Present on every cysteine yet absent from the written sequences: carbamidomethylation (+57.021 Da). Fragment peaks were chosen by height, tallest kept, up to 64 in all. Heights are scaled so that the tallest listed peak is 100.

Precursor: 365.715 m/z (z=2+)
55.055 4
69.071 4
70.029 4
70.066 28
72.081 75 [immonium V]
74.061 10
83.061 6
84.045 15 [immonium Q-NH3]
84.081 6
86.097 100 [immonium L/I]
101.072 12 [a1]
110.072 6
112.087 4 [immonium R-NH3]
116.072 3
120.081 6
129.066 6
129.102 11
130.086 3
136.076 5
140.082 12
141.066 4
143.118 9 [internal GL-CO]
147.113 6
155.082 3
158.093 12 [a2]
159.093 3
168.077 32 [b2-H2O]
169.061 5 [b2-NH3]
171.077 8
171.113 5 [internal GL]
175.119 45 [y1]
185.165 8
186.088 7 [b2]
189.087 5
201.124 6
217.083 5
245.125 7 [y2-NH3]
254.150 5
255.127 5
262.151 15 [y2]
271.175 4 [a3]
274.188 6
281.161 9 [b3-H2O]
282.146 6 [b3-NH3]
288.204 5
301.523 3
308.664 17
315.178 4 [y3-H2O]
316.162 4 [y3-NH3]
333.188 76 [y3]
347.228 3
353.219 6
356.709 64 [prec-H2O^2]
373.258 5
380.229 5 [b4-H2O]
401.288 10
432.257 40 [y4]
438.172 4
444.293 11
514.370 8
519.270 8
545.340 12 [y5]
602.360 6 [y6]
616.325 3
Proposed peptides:
#1 QGLVASR (secure, 99%)
Modified residues: none
Formula: C30H55N11O10
Calculated mass: 729.4133 Da
Intensity explained: 69%
Cleavages seen: 6 of 6
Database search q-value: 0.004
Source protein: Dihydrolipoyl dehydrogenase (lpdA, A0ABY6I409)
Protein positions: 103-109
Taxon: Streptomyces peucetius
Observed mass: 729.415 Da
Stretches of unproven order: none

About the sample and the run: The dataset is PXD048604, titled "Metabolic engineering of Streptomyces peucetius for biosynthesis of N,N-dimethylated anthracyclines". The sample analysed here came from Streptomyces peucetius subsp. caesius. The protease here was trypsin. Note that the data were acquired on Q Exactive HF with HCD fragmentation.